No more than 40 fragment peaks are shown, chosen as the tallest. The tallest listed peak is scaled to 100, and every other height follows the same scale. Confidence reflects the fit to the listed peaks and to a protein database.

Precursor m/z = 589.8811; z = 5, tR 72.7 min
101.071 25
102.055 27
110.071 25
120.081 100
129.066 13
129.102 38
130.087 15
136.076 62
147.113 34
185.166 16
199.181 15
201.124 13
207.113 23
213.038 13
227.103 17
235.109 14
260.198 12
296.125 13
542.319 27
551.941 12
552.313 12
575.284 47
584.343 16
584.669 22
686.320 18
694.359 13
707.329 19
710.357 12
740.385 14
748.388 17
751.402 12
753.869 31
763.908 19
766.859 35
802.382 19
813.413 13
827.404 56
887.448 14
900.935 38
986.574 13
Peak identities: y(1) (147.113), y(2) (260.198), y(5) (575.284), b(2) (129.066), b(14) 2+ (753.869), b(15) 2+ (827.404), b(15) 3+ (551.941), b(16) 2+ (900.935), y(1)-H2O (129.102), y(1)-NH3 (130.087), y(6)-NH3 (686.320), a(2) (101.071), int AY-CO (207.113), int PE (227.103), int AY (235.109), immonium E (102.055), immonium H (110.071), immonium F (120.081), immonium Y (136.076)
Interpretation: AGLAYHMRSEHGPVFFPESEQPDCLK
Match probability: 90%
PTMs: none | Formula: C131H193N35O39S2 | Calculated mass: 2944.3636 Da | Order taken from the database: A1-G2, L3-V14, P17-Q21, P22-C24

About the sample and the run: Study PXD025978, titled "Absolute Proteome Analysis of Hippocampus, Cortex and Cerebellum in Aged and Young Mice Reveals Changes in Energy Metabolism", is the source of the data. The sample under study is from Mus musculus. Experimental condition: strain: C57BL/10J; extract: SDS lysate, MED FASP LysC and trypsin digest. Protein cleavage by trypsin. For these measurements the instrument was Q Exactive HF and fragmentation was done by HCD.